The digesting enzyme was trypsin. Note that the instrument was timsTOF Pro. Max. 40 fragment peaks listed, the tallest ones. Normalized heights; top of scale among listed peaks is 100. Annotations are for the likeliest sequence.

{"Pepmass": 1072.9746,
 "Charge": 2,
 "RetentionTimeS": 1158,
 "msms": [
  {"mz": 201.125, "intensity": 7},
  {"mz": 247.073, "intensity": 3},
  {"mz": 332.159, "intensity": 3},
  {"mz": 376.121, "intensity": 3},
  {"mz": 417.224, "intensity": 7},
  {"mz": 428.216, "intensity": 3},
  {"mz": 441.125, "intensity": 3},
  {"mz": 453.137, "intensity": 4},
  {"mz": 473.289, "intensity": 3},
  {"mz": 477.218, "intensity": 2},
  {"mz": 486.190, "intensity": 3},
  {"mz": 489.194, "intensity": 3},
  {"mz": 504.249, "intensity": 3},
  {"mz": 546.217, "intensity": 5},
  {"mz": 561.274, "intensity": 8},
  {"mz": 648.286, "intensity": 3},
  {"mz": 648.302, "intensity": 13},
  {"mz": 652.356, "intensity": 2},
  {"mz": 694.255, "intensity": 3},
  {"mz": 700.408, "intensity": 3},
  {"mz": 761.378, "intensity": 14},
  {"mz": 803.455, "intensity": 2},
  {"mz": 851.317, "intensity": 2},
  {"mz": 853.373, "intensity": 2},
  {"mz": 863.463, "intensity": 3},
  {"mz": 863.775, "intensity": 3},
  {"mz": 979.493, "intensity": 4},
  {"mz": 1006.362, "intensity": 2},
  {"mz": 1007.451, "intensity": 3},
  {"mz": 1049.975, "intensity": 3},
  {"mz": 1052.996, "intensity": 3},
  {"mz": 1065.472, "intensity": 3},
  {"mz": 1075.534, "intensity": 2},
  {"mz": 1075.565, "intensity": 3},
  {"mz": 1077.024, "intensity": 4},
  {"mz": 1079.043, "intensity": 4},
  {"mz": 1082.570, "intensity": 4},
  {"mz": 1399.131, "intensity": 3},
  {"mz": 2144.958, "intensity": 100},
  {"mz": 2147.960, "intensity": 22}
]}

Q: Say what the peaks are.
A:
417.22,y5
504.25,y6
561.27,y7
648.30,y8
761.38,y9
979.49,y11
1007.45,y21^2
247.07,b2
376.12,b3
489.19,b4
546.22,b5
851.32,b8
1075.57,y12-17

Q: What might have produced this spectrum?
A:
- MDELGM[+15.9949]SASDIAFISGSGAGGR, 90%

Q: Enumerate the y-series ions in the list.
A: y5, y6, y7, y8, y9, y11 and y21.